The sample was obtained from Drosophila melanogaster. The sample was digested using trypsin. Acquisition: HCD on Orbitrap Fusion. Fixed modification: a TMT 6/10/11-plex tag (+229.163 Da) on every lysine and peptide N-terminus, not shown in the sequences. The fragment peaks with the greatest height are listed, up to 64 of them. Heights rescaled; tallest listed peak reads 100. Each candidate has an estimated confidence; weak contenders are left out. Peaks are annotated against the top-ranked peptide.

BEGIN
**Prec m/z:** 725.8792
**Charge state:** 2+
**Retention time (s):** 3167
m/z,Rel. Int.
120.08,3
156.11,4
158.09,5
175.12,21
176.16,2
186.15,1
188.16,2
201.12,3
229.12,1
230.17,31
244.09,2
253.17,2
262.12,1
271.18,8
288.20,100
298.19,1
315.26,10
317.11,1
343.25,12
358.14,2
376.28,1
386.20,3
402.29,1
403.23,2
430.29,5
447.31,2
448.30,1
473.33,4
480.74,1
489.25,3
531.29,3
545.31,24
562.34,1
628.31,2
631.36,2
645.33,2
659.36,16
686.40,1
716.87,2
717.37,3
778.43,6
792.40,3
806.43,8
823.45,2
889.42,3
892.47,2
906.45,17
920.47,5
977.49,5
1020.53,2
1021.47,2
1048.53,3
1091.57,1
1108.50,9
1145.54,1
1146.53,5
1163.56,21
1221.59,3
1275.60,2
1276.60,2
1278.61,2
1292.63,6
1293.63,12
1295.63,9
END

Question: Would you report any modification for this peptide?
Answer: None to report.

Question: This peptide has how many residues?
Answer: The peptide is 11 residues long.

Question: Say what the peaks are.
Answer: 175.12 is y1 +R, 288.20 is y2 +L, 403.23 is y3 +D, 531.29 is y5 +GA, 645.33 is y6 +N, 792.40 is y7 +F, 906.45 is y8 +N, 1021.47 is y9 +D, 1108.50 is y10 +S, 343.25 is b1 +L, 430.29 is b2 +S, 545.31 is b3 +D, 659.36 is b4 +N, 806.43 is b5 +F, 920.47 is b6 +N, 977.49 is b7 +G, 1048.53 is b8 +A, 1163.56 is b9 +D, 158.09 is y1-NH3, 271.18 is y2-NH3, 386.20 is y3-NH3, 628.31 is y6-NH3, 889.42 is y8-NH3, 1145.54 is b9-H2O, 1146.53 is b9-NH3, 315.26 is a1, 402.29 is a2, 631.36 is a4, 778.43 is a5, 892.47 is a6, 1020.53 is a8, 716.87 is p-H2O++, 717.37 is p-NH3++, 201.12 is internal-DL-CO, 229.12 is internal-DL, 244.09 is internal-GAD, 262.12 is internal-NF, 317.11 is internal-SDN, 358.14 is internal-NGAD, 120.08 is imm(F), 230.17 is cleaved tag

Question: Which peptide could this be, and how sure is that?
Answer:
* LSDNFNGADLR [99%]

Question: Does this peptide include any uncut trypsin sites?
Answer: No site was missed.